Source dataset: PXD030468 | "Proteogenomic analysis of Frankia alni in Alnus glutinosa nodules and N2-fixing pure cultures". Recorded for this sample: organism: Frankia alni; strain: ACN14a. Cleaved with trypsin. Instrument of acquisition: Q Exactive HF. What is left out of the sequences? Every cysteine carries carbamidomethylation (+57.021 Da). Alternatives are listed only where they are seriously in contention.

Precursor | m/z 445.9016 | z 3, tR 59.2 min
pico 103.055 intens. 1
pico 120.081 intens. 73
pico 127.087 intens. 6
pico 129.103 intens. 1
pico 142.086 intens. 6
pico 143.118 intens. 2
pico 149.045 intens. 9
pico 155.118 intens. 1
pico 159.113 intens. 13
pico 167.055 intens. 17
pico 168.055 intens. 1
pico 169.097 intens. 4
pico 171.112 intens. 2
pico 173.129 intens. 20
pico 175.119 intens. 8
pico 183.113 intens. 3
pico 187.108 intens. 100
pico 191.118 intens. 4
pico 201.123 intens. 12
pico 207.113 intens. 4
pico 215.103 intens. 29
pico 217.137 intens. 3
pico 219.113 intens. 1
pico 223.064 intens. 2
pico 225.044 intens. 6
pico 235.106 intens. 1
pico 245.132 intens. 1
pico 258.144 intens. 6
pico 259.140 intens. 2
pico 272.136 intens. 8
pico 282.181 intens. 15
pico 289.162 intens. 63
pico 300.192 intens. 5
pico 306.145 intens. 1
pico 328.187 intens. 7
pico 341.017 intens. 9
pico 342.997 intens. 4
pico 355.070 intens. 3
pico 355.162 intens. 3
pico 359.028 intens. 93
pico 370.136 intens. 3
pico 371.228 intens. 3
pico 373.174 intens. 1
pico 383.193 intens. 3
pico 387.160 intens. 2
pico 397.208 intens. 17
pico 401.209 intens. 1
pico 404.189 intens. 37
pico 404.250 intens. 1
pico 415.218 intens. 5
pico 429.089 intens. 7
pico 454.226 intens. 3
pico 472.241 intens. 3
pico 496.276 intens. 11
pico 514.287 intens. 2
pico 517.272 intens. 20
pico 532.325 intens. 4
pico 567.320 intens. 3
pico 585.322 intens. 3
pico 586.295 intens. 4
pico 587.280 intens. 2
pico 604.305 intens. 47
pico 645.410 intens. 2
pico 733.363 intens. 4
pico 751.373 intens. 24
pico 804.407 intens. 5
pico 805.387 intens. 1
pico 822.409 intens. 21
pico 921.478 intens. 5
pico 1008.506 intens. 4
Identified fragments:
175.12: y1
289.16: y2
404.19: y3
517.27: y4
259.14: y4++
604.31: y5
751.37: y6
822.41: y7
921.48: y8
1008.51: y9
215.10: b2
328.19: b3
415.22: b4
514.29: b5
585.32: b6
272.14: y2-NH3
387.16: y3-NH3
586.30: y5-H2O
587.28: y5-NH3
733.36: y6-H2O
804.41: y7-H2O
805.39: y7-NH3
397.21: b4-H2O
496.28: b5-H2O
187.11: a2
300.19: a3
143.12: internal VA-CO
171.11: internal VA
173.13: internal LS-CO
183.11: internal LS-H2O
191.12: internal AF-CO
201.12: internal LS
207.11: internal FS-CO
219.11: internal AF
235.11: internal FS
258.14: internal SVA
306.15: internal AFS
371.23: internal LSVA
120.08: imm. F
Peptide candidates:
  DVLSVAFSIDNR, 70%
  DVLSVAFSLDNR, 25%
The I/L forms fit the peaks equally well.
Observed mass: 1334.683 Da